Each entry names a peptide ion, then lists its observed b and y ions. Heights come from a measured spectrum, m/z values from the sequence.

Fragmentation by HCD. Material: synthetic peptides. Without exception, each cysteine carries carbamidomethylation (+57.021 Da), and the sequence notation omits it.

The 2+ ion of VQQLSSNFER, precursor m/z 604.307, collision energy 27
175.12	6	y1
228.13	50	b2
304.16	3	y2
356.19	29	b3
370.17	1	y6^2
426.71	2	y7^2
451.23	3	y3
469.28	7	b4
490.74	8	y8^2
554.77	7	y9^2
556.31	2	b5
565.27	8	y4
643.34	1	b6
652.30	25	y5
739.34	61	y6
757.38	1	b7
852.42	44	y7
980.48	100	y8
1033.49	1	b9
1108.54	2	y9

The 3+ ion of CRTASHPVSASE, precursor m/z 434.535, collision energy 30
148.06	59	y1
159.07	2	b2^2
235.09	18	y2
317.14	1	b2
357.16	48	b6^2
405.69	19	b7^2
407.19	1	y8^2
418.19	1	b3
455.22	36	b8^2
489.22	2	b4
498.74	31	b9^2
534.26	12	b10^2
576.26	17	b5
577.77	8	b11^2
713.31	100	b6

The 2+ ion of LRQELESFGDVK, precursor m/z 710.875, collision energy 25
147.11	25	y1
246.18	80	y2
270.19	2	b2
361.21	2	y3
418.23	6	y4
428.73	1	b7^2
502.26	1	b8^2
527.29	6	b4
565.30	4	y5
588.29	10	b10^2
637.82	2	b11^2
640.38	4	b5
652.33	10	y6
654.33	1	y11^2
769.42	14	b6
781.37	3	y7
856.45	7	b7
894.46	5	y8
1003.52	7	b8
1023.50	1	y9
1060.54	3	b9
1151.56	4	y10
1175.57	100	b10
1274.64	26	b11

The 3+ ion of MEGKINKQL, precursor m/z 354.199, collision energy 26
132.10	31	y1
260.16	20	y2
261.09	21	b2
308.19	1	y5^2
318.11	2	b3
372.24	16	y6^2
388.26	21	y3
400.75	100	y7^2
446.21	2	b4
465.27	94	y8^2
502.30	30	y4
559.29	2	b5
615.38	27	y5
673.33	1	b6
743.48	3	y6

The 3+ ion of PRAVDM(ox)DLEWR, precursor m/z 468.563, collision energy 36
163.10	1	b3^2
175.12	43	y1
212.64	2	b4^2
254.16	19	b2
270.15	26	b5^2
325.20	13	b3
343.67	9	b6^2
361.20	100	y2
401.18	10	b7^2
424.27	22	b4
490.24	85	y3
539.29	79	b5
603.32	35	y4
686.33	6	b6
718.35	24	y5
801.36	30	b7

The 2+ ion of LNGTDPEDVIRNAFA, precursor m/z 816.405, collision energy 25
228.13	27	b2
237.12	24	y2
386.20	14	b4
501.23	48	b5
578.30	22	y5
691.39	21	y6
698.35	21	b13^2
771.88	16	b14^2
1131.58	100	y10
1246.61	23	y11

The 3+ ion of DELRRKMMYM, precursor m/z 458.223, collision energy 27
150.06	50	y1
245.08	2	b2
313.12	8	y2
335.69	1	b5^2
399.73	2	b6^2
465.25	6	b7^2
508.25	1	y7^2
514.26	1	b4
530.77	35	b8^2
564.80	3	y8^2
612.30	100	b9^2
629.32	1	y9^2

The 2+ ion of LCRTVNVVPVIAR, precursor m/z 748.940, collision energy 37
175.12	100	y1
274.12	13	b2
430.22	12	b3
555.36	32	y5
612.38	14	y11^2
654.43	20	y6
843.45	28	b7
867.54	38	y8
942.52	41	b8
966.61	21	y9
1067.66	33	y10
1138.64	23	b10

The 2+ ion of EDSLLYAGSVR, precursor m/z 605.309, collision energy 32
175.12	6	y1
245.08	10	b2
274.19	1	y2
326.67	1	y6^2
332.11	18	b3
361.22	2	y3
383.22	1	y7^2
418.24	23	y4
445.19	6	b4
489.28	46	y5
558.28	2	b5
652.34	100	y6
721.34	1	b6
765.43	53	y7
878.51	8	y8
965.54	11	y9
1080.57	1	y10

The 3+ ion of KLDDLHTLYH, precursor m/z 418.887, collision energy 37
156.08	100	y1
242.19	1	b2
319.14	27	y2
335.67	12	y5^2
357.21	3	b3
361.70	3	b6^2
392.21	2	y6^2
412.22	1	b7^2
432.22	5	y3
449.72	1	y7^2
472.24	4	b4
507.24	2	y8^2
533.27	10	y4
550.29	1	b9^2
563.78	1	y9^2
585.32	2	b5
670.33	3	y5
722.38	1	b6
783.41	1	y6
898.44	1	y7
1013.47	1	y8

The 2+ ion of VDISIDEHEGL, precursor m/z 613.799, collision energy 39
132.10	10	y1
189.12	4	y2
215.10	100	b2
318.17	4	y3
328.19	11	b3
350.15	3	y6^2
415.22	8	b4
455.22	93	b8^2
455.22	93	y4
548.25	3	b10^2
584.27	21	y5
699.29	37	y6
812.38	18	y7
899.41	52	y8
1012.49	9	y9
1127.52	9	y10

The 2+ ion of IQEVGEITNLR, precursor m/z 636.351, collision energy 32
175.12	6	y1
242.15	57	b2
288.20	3	y2
371.19	38	b3
401.72	1	y7^2
402.25	5	y3
451.26	1	y8^2
470.26	3	b4
503.29	17	y4
527.28	1	b5
579.81	1	y10^2
616.38	23	y5
656.33	1	b6
745.42	10	y6
769.41	1	b7
802.44	86	y7
901.51	51	y8
1030.55	100	y9
1158.61	3	y10

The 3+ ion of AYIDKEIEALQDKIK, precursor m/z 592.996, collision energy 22
147.11	6	y1
235.11	23	b2
260.20	1	y2
316.19	1	y5^2
348.19	4	b3
372.73	5	y6^2
388.29	5	y3
408.25	14	y7^2
463.22	1	b4
472.77	3	y8^2
481.75	6	b8^2
503.32	7	y4
517.26	7	b9^2
529.32	2	y9^2
573.81	3	b10^2
631.38	19	y5
637.83	4	b11^2
657.89	8	y11^2
695.35	2	b12^2
715.40	41	y12^2
720.36	5	b6
744.46	7	y6
759.40	4	b13^2
771.94	100	y13^2
815.50	9	y7
815.94	13	b14^2
833.44	6	b7
853.47	9	y14^2
944.54	3	y8
962.48	11	b8
1033.52	12	b9
1146.60	2	b10